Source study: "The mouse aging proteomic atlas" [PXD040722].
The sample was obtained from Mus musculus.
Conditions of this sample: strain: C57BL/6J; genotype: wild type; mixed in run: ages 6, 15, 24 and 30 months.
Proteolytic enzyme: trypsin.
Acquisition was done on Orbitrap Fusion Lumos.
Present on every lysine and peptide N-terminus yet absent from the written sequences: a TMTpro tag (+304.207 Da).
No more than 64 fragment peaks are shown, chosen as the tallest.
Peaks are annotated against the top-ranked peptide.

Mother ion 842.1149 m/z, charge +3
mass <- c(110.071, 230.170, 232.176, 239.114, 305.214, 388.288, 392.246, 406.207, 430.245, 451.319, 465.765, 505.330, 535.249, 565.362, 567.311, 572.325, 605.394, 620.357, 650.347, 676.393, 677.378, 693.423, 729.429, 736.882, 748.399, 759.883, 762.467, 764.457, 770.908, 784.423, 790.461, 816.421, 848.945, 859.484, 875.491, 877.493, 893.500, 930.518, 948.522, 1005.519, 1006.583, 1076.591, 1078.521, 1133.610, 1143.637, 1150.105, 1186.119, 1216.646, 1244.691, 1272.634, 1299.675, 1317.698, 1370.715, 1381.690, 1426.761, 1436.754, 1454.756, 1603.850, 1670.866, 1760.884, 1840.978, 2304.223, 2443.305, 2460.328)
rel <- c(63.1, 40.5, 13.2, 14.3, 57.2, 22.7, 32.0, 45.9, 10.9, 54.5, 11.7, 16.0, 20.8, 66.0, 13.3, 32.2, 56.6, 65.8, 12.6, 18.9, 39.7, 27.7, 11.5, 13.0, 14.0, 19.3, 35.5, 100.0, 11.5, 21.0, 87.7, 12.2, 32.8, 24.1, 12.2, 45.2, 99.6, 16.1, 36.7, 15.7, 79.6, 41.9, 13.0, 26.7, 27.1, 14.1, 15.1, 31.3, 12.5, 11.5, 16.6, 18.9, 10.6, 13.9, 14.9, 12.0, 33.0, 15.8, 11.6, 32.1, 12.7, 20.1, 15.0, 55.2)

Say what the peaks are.
451.319: y1 | 565.362: y2 | 693.423: y3 | 764.457: y4 | 893.500: y5 | 1006.583: y6 | 1143.637: y7 | 572.325: y7^2 | 1244.691: y8 | 392.246: b1 | 505.330: b2 | 620.357: b3 | 677.378: b4 | 790.461: b5 | 877.493: b6 | 948.522: b7 | 1076.591: b8 | 1133.610: b9 | 1381.690: b11 | 759.883: b12^2 | 816.421: b13^2 | 1760.884: b14 | 676.393: y3-NH3 | 875.491: y5-H2O | 1670.866: y13-CH4SO | 1840.978: y15-CH4SO | 859.484: b6-H2O | 930.518: b7-H2O | 1216.646: b10-CH4SO | 1317.698: b11-CH4SO | 1454.756: b12-CH4SO | 762.467: a5 | 239.114: internal TH | 110.071: imm(H) | 305.214: whole tag

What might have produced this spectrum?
{"SIDGISAQGM[+15.9949]THLEAQNK": "99%"}

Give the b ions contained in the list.
b1, b2, b3, b4, b5, b6, b7, b8, b9, b11, b12, b13 and b14.

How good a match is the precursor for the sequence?
The calculated m/z equals 842.1156; accordingly, the error equals -0.8 ppm.